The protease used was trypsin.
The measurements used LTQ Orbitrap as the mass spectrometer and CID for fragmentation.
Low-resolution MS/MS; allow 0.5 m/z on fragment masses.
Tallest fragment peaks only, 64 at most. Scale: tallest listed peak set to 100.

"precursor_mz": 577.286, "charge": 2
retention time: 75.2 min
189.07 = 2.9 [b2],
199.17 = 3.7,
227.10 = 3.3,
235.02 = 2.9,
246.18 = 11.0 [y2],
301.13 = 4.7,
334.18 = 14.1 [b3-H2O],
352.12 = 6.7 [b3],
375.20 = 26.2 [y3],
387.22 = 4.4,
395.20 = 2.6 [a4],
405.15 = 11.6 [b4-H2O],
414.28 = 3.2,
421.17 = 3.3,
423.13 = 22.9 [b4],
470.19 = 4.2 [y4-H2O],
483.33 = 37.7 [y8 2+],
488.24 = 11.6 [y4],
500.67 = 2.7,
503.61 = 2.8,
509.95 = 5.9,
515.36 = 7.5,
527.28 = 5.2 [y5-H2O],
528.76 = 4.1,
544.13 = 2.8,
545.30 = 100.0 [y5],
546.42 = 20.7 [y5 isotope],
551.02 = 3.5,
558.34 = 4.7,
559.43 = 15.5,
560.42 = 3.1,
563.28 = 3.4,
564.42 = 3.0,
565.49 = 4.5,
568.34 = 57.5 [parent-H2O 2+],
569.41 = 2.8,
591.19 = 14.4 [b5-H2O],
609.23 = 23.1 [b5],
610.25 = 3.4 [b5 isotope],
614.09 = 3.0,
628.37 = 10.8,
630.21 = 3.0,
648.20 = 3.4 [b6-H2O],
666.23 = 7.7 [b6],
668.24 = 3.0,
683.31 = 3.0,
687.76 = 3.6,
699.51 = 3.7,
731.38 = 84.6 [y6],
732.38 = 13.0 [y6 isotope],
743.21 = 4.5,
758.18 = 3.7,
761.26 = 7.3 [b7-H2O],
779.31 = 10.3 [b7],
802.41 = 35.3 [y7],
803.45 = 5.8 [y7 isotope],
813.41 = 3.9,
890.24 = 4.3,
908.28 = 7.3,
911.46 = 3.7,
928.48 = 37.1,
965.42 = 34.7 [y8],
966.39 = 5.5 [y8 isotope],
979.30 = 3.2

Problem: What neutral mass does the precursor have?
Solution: It comes to 1152.557 Da, via (m/z − 1.00728) × 2.

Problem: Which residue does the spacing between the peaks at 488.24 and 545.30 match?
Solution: The difference is 57.06, which corresponds to glycine (G), residue mass 57.02.

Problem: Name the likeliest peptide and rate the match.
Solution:
* STYAWGLEAR, probability 0.99

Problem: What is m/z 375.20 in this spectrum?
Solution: Peak m/z 375.20 -> y3: the last 3 residues (EAR), charge 1+.

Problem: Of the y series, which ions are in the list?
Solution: y2, y3, y4, y5, y6, y7 and y8.

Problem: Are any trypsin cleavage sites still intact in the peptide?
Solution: None.